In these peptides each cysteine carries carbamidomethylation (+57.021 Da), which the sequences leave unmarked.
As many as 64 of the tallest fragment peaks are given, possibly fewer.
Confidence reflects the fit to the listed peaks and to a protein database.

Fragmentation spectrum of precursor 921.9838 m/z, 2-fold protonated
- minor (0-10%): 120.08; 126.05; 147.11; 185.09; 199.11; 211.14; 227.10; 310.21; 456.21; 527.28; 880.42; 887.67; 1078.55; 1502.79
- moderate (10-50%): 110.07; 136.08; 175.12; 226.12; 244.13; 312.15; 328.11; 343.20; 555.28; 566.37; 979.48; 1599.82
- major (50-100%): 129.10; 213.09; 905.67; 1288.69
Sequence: KDPDVPLVVSEVNFER
Confidence: high, 99%
Mods: none | Formula: C82H131N21O27 | Theoretical neutral mass: 1841.9523 Da | Bonds covered: 8 of 15 | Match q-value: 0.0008
Fragment annotation: 120.08 is Imm-F, 175.12 is y1, 185.09 is int DP-CO, 211.14 is int PL, 213.09 is int DP, 226.12 is b2-H2O, 227.10 is b2-NH3, 244.13 is b2, 310.21 is int VPL, 312.15 is int PDV, 328.11 is int DPD, 456.21 is b4, 527.28 is a5, 555.28 is b5, 880.42 is y7, 979.48 is y8, 1078.55 is y9, 1288.69 is y11, 1502.79 is y13, 1599.82 is y14

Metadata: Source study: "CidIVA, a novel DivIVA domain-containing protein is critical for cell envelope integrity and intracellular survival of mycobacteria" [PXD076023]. The protein sample was treated with trypsin for digestion. Instrument and fragmentation method: orbitrap, HCD.